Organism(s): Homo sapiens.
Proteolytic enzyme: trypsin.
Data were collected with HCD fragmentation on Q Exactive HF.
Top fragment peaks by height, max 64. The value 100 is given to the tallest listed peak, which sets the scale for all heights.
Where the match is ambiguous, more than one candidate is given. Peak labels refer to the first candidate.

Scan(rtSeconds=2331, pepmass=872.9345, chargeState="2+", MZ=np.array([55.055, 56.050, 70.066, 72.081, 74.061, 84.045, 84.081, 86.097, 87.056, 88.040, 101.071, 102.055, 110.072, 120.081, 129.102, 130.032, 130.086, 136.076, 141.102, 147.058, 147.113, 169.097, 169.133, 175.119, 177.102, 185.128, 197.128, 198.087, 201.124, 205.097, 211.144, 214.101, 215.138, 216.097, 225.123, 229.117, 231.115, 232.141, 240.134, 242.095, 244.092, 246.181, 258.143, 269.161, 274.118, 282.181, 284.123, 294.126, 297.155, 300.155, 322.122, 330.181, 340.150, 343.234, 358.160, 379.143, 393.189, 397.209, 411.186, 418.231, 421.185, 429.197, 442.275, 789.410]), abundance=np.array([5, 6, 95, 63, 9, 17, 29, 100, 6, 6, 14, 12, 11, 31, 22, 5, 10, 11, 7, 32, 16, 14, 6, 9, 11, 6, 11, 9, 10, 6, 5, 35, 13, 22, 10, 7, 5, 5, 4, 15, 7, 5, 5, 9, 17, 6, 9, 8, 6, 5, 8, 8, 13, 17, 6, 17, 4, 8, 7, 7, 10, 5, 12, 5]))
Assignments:
- y1, 147.113
- y2, 246.181
- y3, 343.234
- b2, 205.097
- b3, 379.143
- y1-H2O, 129.102
- y1-NH3, 130.086
- a2, 177.102
- internal PV-CO, 169.133
- internal PV, 197.128
- internal IT, 215.138
- internal KE-H2O, 240.134
- internal KE, 258.143
- internal FC[+71.0371]-CO, 294.126
- internal FC[+71.0371], 322.122
- immonium P, 70.066
- immonium V, 72.081
- immonium T, 74.061
- immonium E-H2O, 84.045
- immonium K-NH3, 84.081
- immonium L/I, 86.097
- immonium E, 102.055
- immonium F, 120.081
ID: GFC[+71.0371]FITFKEEEPVK
Confidence: 90%
Elemental formula: C82H121N17O23S | Monoisotopic mass: 1743.8542 Da | Error: +0.1 ppm | Explained intensity: 56% | Source protein: Heterogeneous nuclear ribonucleoprotein D0 (HNRNPD, Q14103) | Protein positions: 224-237 | Taxon: Homo sapiens | Order taken from the database: G1-F2, F4-E11